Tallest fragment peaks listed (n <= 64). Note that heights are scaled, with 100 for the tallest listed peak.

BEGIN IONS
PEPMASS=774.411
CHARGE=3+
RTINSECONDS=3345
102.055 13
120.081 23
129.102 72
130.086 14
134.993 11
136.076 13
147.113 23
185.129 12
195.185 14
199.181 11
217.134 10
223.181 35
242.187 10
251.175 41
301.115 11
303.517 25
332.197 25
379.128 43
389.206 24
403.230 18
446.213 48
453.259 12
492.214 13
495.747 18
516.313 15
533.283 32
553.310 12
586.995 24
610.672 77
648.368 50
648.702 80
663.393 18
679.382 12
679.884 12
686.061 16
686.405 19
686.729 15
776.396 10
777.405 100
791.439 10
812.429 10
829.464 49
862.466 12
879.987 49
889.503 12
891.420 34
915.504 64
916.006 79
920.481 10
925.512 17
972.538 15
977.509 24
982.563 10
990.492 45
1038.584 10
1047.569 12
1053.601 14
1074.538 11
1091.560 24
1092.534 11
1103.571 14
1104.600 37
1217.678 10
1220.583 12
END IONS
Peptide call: NC(+47.98)IIATGSRPIELKPFPFGGR - 0.40
Neutral mass: 2320.211 Da
Matched peaks: y5 at 533.28 | y7 +PF at 777.41 | y7 2+ at 389.21 | y12 2+ at 679.38 | y15 2+ +GSR at 829.46 | y16 2+ +T at 879.99 | y17 2+ +A at 915.50 | y18 3+ +I at 648.37 | y19 3+ +I at 686.06 | b3 +NC(+47.98)I at 379.13 | b4 +I at 492.21 | b15-H2O 2+ at 812.43 | imm E at 102.06 | imm F at 120.08 | y18 3+ 13C at 648.70 | y12 2+ 13C at 679.88 | y17 2+ 13C at 916.01

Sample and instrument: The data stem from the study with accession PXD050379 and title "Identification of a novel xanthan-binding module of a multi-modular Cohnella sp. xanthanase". Species: Cohnella sp. Proteins were subjected to digestion with trypsin. Spectra were acquired by HCD fragmentation; the instrument was Q Exactive HF.